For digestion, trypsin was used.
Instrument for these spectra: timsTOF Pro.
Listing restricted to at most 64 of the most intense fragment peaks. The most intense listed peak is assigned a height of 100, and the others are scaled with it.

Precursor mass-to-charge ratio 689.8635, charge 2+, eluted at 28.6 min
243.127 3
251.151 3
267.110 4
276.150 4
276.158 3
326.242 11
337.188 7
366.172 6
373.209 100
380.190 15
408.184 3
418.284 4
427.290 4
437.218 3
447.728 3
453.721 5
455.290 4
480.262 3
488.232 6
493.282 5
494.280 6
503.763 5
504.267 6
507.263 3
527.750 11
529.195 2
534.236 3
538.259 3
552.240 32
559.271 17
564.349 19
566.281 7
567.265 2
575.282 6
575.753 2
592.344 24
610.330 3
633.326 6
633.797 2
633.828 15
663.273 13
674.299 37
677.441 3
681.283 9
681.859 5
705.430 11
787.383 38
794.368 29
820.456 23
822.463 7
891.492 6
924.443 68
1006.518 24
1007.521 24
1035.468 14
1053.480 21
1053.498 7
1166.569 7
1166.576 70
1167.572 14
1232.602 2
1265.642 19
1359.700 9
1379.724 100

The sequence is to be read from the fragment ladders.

With a charge of 2+, the precursor at m/z 689.8635 amounts to 1377.712 Da as a neutral molecule.

Beginning at water plus a proton (19.018), read the y ions from the C-terminus:
y2 276.158: +257.140 = a gap (could be E + K, or R + T, in either order)
y3 373.209: +97.051 = P
y4 488.232: +115.023 = D
y5 559.271: +71.039 = A
y6 674.299: +115.028 = D
y7 787.383: +113.084 = L/I
y8 924.443: +137.060 = H
y9 1053.480: +129.037 = E
y10 1166.569: +113.089 = L/I
y11 1265.642: +99.073 = V
End of the y ladder to MH+: 113.08 = L/I

b ladder from the N-terminus, baseline proton = 1.007:
b? 326.242: +325.235 = residues left unassigned
b? 455.290: +129.048 = E
b? 592.344: +137.054 = H
b? 705.430: +113.086 = L/I
b? 820.456: +115.026 = D
b? 891.492: +71.036 = A
b? 1006.518: +115.026 = D
b? 1232.602: +226.084 = a gap (could be E + P, in either order)
Beyond the last b ion, up to the whole peptide (MH+, less water): 128.11 = K

From b 1232.602, y 276.158 and the neutral mass: 129.03 = E

The match is IVIEHLDADPEK (calculated mass 1377.714 Da). The mass differences alone cannot distinguish L from I.

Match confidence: 99%
Interpreted peaks:
251.151: int(HL)
267.110: int(EH)
276.158: y2+
326.242: b3+
373.209: y3+
380.190: int(IEH)
427.290: a4+
453.721: y8-H2O++
455.290: b4+
488.232: y4+
503.763: b9++
559.271: y5+
564.349: a5+
575.282: y10-NH3++
592.344: b5+
633.326: y11++
674.299: y6+
705.430: b6+
787.383: y7+
820.456: b7+
891.492: b8+
924.443: y8+
1006.518: b9+
1007.521: b9+ isotope
1035.468: y9-H2O+
1053.480: y9+
1166.569: y10+
1232.602: b11+
1265.642: y11+